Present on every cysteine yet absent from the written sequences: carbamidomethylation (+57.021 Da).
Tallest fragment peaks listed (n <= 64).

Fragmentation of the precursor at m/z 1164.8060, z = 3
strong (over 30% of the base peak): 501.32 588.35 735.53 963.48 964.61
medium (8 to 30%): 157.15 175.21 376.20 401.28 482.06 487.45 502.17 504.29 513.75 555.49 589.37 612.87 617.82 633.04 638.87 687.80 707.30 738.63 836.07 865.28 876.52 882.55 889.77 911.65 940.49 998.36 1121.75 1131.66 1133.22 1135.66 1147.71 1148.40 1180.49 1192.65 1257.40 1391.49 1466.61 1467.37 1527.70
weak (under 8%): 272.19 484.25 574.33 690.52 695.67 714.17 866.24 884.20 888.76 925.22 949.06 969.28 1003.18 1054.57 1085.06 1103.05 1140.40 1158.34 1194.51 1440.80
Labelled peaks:
175.21  y1
501.32  y4
588.35  y5
735.53  y6
963.48  y8
1135.66  y10
1192.65  y11
1466.61  y13
1121.75  y20^2+
1391.49  y24^2+
1440.80  y25^2+
157.15  b2
272.19  b3
401.28  b4
484.25  y4-NH3
940.49  b17-H2O^2+
1085.06  b19-H2O^2+
502.17  y4 isotope
589.37  y5 isotope
964.61  y8 isotope
Best match: VGDEVIVHCNQDDGDDEECNGGDPMFSPTQR, 99%
Mods: only the fixed ones | Elemental formula: C139H210N42O58S3 | Error: +0.7 ppm | Bonds covered: 14 of 30 | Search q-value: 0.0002 | From protein: Alcohol dehydrogenase (adhA, Q49134) | Species: Methylorubrum extorquens | Precursor neutral mass: 3491.396 Da

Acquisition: Biological source: Methylorubrum extorquens PA1. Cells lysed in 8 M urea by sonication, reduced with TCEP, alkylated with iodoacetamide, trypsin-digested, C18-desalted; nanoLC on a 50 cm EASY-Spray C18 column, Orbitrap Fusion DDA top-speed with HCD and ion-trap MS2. Experimental condition: strain: PA1; material: bacterial cells. Proteins were subjected to digestion with trypsin. The spectra come from Orbitrap Fusion, and fragmentation was by HCD. Fragment tolerance: 0.5 m/z.